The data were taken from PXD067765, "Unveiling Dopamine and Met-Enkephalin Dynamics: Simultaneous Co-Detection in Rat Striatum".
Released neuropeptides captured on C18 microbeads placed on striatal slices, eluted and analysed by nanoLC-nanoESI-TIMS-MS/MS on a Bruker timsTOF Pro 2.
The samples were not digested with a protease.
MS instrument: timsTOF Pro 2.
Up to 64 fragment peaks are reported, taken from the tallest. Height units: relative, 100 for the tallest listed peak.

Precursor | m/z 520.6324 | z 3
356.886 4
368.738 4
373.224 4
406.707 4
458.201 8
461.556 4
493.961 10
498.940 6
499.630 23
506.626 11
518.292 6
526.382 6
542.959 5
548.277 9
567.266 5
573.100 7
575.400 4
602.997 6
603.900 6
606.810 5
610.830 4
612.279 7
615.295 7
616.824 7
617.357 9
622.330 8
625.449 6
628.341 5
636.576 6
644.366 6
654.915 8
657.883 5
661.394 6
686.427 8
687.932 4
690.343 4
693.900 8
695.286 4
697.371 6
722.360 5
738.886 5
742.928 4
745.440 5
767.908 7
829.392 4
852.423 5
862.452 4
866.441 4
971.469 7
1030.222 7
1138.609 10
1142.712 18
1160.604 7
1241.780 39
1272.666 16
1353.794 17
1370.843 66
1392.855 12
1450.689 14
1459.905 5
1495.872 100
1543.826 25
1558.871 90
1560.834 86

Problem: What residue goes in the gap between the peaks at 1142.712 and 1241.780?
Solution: The interval measures 99.068 and matches valine (V), residue mass 99.068.

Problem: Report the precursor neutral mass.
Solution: The calculation (m/z − 1.00728) × 3 returns 1558.875 Da.

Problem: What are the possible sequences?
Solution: [+42.0106]-M[+15.9949]EVKRLKVTELR
Conf.: 99%

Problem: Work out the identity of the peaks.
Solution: 1370.843 y11; 1241.780 y10; 1142.712 y9; 1353.794 y11-NH3; 1272.666 b10; 617.357 y5; 518.292 y4; 745.440 y6; 373.224 y6++

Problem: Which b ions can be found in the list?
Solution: b10.

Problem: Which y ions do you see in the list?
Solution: y4, y5, y6, y9, y10 and y11.